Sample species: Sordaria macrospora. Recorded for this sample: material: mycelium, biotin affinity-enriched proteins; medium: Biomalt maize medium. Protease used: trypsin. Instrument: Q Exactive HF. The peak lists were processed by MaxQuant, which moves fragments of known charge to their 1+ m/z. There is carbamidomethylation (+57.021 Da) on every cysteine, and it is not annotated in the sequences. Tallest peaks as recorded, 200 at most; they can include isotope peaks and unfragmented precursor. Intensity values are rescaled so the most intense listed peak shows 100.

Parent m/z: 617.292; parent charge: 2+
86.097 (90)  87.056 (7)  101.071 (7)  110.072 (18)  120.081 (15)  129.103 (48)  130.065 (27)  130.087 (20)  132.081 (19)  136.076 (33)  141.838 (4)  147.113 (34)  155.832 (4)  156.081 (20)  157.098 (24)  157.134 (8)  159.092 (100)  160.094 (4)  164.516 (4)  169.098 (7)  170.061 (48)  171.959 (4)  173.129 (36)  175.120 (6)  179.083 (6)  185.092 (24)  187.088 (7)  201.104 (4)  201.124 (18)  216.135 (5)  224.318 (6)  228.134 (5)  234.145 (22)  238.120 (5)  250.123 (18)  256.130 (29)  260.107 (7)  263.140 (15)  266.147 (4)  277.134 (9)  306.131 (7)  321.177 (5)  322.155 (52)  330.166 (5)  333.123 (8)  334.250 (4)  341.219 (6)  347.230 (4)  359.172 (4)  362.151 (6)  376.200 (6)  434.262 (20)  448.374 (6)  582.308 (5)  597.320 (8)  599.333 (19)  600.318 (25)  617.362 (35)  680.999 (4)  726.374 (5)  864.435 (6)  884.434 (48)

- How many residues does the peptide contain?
  A total of 10 residues.

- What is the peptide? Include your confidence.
  WYGTEYSLSK 99%

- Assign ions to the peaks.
  - imm(L/I), 86.10
- y1-H2O, 129.10
- y1-NH3, 130.09
- imm(Y), 136.08
- y1, 147.11
- imm(W), 159.09
- imm(W) M+1, 160.09
- int SL-CO, 173.13
- int SL, 201.12
- y2-H2O, 216.14
- y2, 234.15
- a2, 322.16
- y3, 347.23
- y4, 434.26
- y5, 597.32
- y6, 726.37
- y8, 884.43

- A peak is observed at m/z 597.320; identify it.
  You are looking at y5 at m/z 597.320, which corresponds to the last 5 residues (YSLSK), charge 1+.

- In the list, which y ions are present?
  y1, y2, y3, y4, y5, y6 and y8.

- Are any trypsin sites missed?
  No missed cleavages.

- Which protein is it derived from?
  Uncharacterized protein (SMACR_12071, A0A8S8ZY69), residues 676 to 685.